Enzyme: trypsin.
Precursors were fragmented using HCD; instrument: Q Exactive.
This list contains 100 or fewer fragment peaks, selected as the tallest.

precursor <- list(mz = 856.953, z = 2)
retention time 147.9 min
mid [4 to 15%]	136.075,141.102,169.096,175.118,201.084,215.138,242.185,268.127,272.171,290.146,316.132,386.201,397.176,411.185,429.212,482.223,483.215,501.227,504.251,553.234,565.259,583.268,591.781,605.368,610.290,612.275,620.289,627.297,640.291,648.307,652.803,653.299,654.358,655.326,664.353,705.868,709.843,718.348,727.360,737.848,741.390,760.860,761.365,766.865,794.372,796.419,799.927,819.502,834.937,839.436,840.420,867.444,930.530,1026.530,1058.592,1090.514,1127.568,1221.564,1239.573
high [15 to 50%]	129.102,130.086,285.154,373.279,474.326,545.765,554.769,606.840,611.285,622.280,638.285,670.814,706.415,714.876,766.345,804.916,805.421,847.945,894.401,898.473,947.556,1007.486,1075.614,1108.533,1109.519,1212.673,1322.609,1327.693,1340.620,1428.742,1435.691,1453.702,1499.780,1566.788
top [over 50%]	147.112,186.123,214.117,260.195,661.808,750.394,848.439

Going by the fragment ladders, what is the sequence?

The precursor m/z of 856.953 at charge 2+ translates to a neutral mass of 1711.891 Da.

y ladder as read from the C-terminus, with water plus a proton (19.018) as the base:
y1 147.112: +128.094 = K
y2 260.195: +113.083 = L/I
y3 373.279: +113.084 = L/I
y4 474.326: +101.047 = T
y5 605.368: +131.042 = M
y6 706.415: +101.047 = T
y7 819.502: +113.087 = L/I
y8 947.556: +128.054 = Q
y9 1075.614: +128.058 = Q
y10 1212.673: +137.059 = H
y11 1327.693: +115.020 = D
y12 1428.742: +101.049 = T
y13 1499.780: +71.038 = A
Subtracting the last y ion from MH+: 213.12 = a gap (could be G + R, or N + V, in either order)

Here is the b series, read from the N-terminus and starting from a proton (1.007):
b2 214.117: +213.110 = a gap (could be G + R, or N + V, in either order)
b3 285.154: +71.037 = A
b4 386.201: +101.047 = T
b5 501.227: +115.026 = D
b6 638.285: +137.058 = H
b7 766.345: +128.060 = Q
b8 894.401: +128.056 = Q
b9 1007.486: +113.085 = L/I
b10 1108.533: +101.047 = T
b11 1239.573: +131.040 = M
b12 1340.620: +101.047 = T
b13 1453.702: +113.082 = L/I
b14 1566.788: +113.086 = L/I
Delta (MH+ - H2O - last b): 128.10 = K

What the steps support is {213.110}ATDHQQLTMTLLK; they leave the rest open. Mass does not tell L from I, so L stands for either.

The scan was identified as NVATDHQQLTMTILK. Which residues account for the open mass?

- NV: calculated 213.111, observed 213.110
The whole peptide comes to 1711.893 Da, against 1711.891 measured.

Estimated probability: 99%
Peak assignments: 147.112 y1, 260.195 y2, 373.279 y3, 474.326 y4, 605.368 y5, 706.415 y6, 819.502 y7, 947.556 y8, 1075.614 y9, 1212.673 y10, 606.840 y10++, 1327.693 y11, 664.353 y11++, 1428.742 y12, 714.876 y12++, 1499.780 y13, 750.394 y13++, 799.927 y14++, 214.117 b2, 285.154 b3, 386.201 b4, 501.227 b5, 638.285 b6, 766.345 b7, 894.401 b8, 1007.486 b9, 504.251 b9++, 1108.533 b10, 554.769 b10++, 1239.573 b11, 620.289 b11++, 1340.620 b12, 670.814 b12++, 1453.702 b13, 727.360 b13++, 1566.788 b14, 129.102 y1-H2O, 130.086 y1-NH3, 242.185 y2-H2O, 930.530 y8-NH3, 1058.592 y9-NH3, 705.868 y12-H2O++, 741.390 y13-H2O++, 268.127 b3-NH3, 483.215 b5-H2O, 1090.514 b10-H2O, 545.765 b10-H2O++, 1221.564 b11-H2O, 611.285 b11-H2O++, 1322.609 b12-H2O, 661.808 b12-H2O++, 1435.691 b13-H2O, 718.348 b13-H2O++, 186.123 a2, 610.290 a6, 847.945 prec-H2O++, 848.439 prec-NH3++, 215.138 int LT